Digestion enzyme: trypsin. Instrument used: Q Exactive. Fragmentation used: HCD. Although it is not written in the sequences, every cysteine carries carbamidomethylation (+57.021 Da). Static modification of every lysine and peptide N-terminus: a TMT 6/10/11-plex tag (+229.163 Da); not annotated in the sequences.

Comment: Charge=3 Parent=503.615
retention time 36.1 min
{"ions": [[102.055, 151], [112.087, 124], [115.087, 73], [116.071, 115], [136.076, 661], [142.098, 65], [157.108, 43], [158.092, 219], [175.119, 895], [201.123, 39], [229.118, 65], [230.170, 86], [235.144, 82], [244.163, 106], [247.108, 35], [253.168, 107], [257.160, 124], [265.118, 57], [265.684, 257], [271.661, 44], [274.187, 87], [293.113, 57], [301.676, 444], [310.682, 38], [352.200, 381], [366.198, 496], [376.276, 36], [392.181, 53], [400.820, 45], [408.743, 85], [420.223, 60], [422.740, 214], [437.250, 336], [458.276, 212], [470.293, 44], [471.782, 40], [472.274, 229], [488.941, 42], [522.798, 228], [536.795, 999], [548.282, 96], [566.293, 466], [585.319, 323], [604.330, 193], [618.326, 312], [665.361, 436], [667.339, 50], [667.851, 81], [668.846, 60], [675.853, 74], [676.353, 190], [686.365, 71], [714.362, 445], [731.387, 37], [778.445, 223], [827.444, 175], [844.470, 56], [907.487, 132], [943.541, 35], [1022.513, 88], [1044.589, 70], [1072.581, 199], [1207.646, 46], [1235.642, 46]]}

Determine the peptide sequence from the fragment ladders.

The precursor at m/z 503.615 with charge 3+ has a neutral mass of 1507.823 Da.

From the C-terminus, the y series, with water plus one proton (19.018) as its origin:
y1 175.119: +156.101 = R
y2 274.187: +99.068 = V
y3 437.250: +163.063 = Y
y4 566.293: +129.043 = E
y5 665.361: +99.068 = V
y6 778.445: +113.084 = L/I
y7 907.487: +129.042 = E
y8 1022.513: +115.026 = D
Remaining mass between the last y ion and MH+: 486.32 = tentatively R + T, after taking off the terminal +229.16, order unknown

b-ion ladder, read starting at the N-terminus, from a single proton (1.007):
b? 731.387: +730.380 = an unresolved gap
b? 844.470: +113.083 = L/I
b? 943.541: +99.071 = V
b? 1072.581: +129.040 = E
b? 1235.642: +163.061 = Y
From the end of the b ladder to the whole peptide (MH+, less water): 255.18 = tentatively R + V, order unknown

Reading, N- to C-terminus: [486.32]DELVEYVR (unresolved stretches are given as masses). L is written for L/I.

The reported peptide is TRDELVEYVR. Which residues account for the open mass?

[+229.1629]-TR accounts for the 486.32 gap (calc. 486.312).
Peptide mass: 1507.820 Da (calculated).

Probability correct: 99%
Fragment matches: 175.12 y1+ | 274.19 y2+ | 437.25 y3+ | 566.29 y4+ | 665.36 y5+ | 778.45 y6+ | 907.49 y7+ | 1022.51 y8+ | 244.16 b2++ | 301.68 b3++ | 731.39 b4+ | 366.20 b4++ | 844.47 b5+ | 422.74 b5++ | 943.54 b6+ | 472.27 b6++ | 1072.58 b7+ | 536.80 b7++ | 1235.64 b8+ | 618.33 b8++ | 157.11 y1-H2O+ | 158.09 y1-NH3+ | 257.16 y2-NH3+ | 420.22 y3-NH3+ | 548.28 y4-H2O+ | 470.29 b2-NH3+ | 585.32 b3-NH3+ | 714.36 b4-NH3+ | 827.44 b5-NH3+ | 1044.59 a7+ | 1207.65 a8+ | 201.12 int(VE-CO) | 229.12 int(VE) | 265.12 int(EY-CO) | 293.11 int(EY) | 392.18 int(VEY) | 102.06 imm. E | 112.09 imm. R-NH3 | 136.08 imm. Y | 230.17 tag ion